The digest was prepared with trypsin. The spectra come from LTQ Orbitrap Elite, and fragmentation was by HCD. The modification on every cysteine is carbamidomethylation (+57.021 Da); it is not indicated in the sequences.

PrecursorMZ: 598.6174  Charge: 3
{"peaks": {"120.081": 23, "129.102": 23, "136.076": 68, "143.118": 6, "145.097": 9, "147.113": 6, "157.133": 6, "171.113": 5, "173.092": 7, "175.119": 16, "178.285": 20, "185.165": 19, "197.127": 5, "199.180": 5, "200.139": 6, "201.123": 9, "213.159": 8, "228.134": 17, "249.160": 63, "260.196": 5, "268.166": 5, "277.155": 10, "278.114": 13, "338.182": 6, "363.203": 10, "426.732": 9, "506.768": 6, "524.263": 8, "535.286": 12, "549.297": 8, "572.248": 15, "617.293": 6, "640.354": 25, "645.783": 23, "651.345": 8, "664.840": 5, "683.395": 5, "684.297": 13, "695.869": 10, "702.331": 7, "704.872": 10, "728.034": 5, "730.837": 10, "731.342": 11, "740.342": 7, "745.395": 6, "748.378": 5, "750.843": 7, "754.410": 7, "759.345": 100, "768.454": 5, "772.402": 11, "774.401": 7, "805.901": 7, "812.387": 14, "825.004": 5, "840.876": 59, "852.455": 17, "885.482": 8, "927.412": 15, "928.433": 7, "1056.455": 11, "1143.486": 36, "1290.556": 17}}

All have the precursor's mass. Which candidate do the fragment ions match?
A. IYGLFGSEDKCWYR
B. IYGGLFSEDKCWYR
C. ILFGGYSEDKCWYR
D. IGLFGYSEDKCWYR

B, IYGGLFSEDKCWYR. Totals of matched b and y ions: 14 for A, 17 for B, 11 for C and 12 for D.

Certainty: 99%
Ions assigned: 120.081 = imm F, 136.076 = imm Y, 143.118 = GL-CO internal, 171.113 = GL internal, 175.119 = y1, 228.134 = GGL internal, 249.160 = a2, 277.155 = b2, 278.114 = YGG internal, 338.182 = y2, 524.263 = y3, 572.248 = y8++, 645.783 = y9++, 651.345 = b6, 684.297 = y4, 702.331 = y10++, 730.837 = y11++, 731.342 = y11++ isotope, 759.345 = y12++, 812.387 = y5, 840.876 = y13++, 927.412 = y6, 1056.455 = y7, 1143.486 = y8, 1290.556 = y9